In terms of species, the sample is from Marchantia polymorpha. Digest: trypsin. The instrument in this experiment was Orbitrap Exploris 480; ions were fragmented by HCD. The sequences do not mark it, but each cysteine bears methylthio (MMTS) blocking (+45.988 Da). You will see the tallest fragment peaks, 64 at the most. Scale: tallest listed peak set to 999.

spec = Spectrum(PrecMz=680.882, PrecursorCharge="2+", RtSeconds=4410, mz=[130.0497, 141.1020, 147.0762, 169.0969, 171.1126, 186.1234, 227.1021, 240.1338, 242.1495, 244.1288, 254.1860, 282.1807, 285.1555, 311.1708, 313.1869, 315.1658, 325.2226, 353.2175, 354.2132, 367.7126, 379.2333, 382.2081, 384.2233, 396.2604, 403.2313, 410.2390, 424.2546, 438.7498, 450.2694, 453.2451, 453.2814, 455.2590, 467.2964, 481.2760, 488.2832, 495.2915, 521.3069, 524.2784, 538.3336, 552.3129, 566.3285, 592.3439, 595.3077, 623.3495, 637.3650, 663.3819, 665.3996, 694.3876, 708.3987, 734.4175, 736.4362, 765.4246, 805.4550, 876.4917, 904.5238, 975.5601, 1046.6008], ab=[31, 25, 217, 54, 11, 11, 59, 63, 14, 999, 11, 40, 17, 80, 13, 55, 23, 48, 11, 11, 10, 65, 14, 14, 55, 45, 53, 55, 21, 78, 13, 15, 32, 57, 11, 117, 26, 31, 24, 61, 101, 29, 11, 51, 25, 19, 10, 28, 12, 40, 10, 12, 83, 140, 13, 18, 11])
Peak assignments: y2 at 244.1288, y1 at 147.0762, b11 at 876.4917, b6 at 495.2915, b7 at 566.3285, b10 at 805.4550, AAAP internal at 311.1708, b3 at 240.1338, y2-NH3 at 227.1021, PAAAVA internal at 481.2760, y3 at 315.1658, b2 at 169.0969, b5 at 424.2546, b4 at 353.2175, PAAAV internal at 410.2390, PAI internal at 282.1807, b9 at 734.4175, a6 at 467.2964, y1-NH3 at 130.0497, a2 at 141.1020, a7 at 538.3336, a4 at 325.2226, b8 at 663.3819, b12 at 975.5601, a5 at 396.2604, AAV internal at 242.1495, AAAV internal at 313.1869, AV internal at 171.1126, b13 at 1046.6008
Proposed sequence: APAIAAAPAAAVAAPQ (99%)
Chemical formula: C61H101N17O18 | Explained intensity: 78% | Bond coverage: 14 of 15 | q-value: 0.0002 | Measured neutral mass: 1359.749 Da | Specificity: one end was not made by the enzyme | Order not shown by the fragments: A1-P2